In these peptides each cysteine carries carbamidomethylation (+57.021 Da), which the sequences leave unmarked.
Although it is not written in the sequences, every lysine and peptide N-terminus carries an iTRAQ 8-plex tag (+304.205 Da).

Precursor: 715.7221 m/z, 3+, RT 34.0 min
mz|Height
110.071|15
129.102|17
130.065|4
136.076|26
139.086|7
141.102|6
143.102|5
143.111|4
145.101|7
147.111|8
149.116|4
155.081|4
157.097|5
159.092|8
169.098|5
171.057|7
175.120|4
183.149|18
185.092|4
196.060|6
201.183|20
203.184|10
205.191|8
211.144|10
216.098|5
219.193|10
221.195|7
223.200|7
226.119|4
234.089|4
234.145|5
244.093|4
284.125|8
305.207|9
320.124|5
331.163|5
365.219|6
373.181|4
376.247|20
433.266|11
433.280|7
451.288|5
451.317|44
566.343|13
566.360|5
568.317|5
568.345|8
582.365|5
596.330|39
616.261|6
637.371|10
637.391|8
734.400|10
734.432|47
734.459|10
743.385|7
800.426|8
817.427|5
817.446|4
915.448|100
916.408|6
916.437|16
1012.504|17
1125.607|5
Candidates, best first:
  AGYFGDPLATNPADK - 0.90
Mods: only the fixed ones; Precursor error: +3.8 ppm; Share of listed intensity explained: 56%; Cleavages seen: 11 of 14; From protein: Laminin subunit gamma 2 (LAMC2, A0ABI7WG98); Organism: Felis catus; Order not fixed by the main ion series: F4-G5, A9-N11
What each peak is:
y1 451.317
y2 566.343
y3 637.391
y4 734.432
b1 376.247
b2 433.266
b3 596.330
b5 800.426
b6 915.448
b7 1012.504
b8 1125.607
a3 568.345
PA-CO internal 141.102
PA internal 169.098
PL-CO internal 183.149
PL internal 211.144
TN internal 216.098
PAD internal 284.125
FGD internal 320.124
Imm-Y 136.076

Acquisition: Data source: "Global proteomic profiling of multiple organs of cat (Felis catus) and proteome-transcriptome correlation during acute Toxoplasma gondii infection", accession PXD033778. This one is from Felis catus. Sample details: time: 7 days post-infection. Enzyme: trypsin. Measured on TripleTOF 5600.